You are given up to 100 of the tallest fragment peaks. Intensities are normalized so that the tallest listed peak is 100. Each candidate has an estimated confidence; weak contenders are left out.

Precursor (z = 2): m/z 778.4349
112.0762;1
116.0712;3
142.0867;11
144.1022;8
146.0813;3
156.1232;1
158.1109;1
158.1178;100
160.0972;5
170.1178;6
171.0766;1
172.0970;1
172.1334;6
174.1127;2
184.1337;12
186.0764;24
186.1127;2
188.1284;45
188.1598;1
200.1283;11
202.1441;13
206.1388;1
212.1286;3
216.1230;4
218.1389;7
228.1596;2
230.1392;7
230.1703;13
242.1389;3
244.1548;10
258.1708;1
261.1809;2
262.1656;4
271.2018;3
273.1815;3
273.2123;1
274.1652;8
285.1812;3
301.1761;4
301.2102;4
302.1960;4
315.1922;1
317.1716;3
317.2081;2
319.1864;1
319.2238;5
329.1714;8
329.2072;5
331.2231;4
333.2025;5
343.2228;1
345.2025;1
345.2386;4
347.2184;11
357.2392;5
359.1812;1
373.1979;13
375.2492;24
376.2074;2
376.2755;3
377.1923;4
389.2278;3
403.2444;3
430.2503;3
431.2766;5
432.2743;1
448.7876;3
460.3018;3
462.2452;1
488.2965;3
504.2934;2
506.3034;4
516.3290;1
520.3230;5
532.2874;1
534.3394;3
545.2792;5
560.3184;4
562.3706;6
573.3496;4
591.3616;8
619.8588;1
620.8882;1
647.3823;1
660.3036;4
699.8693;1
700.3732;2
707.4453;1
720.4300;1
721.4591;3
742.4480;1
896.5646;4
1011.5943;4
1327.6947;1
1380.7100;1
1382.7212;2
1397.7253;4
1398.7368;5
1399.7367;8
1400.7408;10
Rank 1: [TMT6plex]-AEDDM[Dioxidation]K[TMT6plex]K[TMT6plex], probability 40%; something else, probability 60%
Assignments:
230.1703  cleaved tag
273.2123  a1
301.2102  b1
376.2755  y1
430.2503  b2
506.3034  y4^2
545.2792  b3
660.3036  b4
896.5646  y3
1011.5943  y4

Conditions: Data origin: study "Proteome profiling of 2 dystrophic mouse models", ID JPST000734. Sampled organism(s): Mus musculus. The sample: strain: C57BL/6 background; material: tibialis anterior muscle; health: mixed: healthy and Duchenne muscular dystrophy models; time: 16 weeks of age; multiplexed genotypes: wild type, mdx, mdx52 (3 mice each); fraction: IEF fraction 53. Enzyme used for proteolysis: trypsin. Acquisition: HCD on Q Exactive.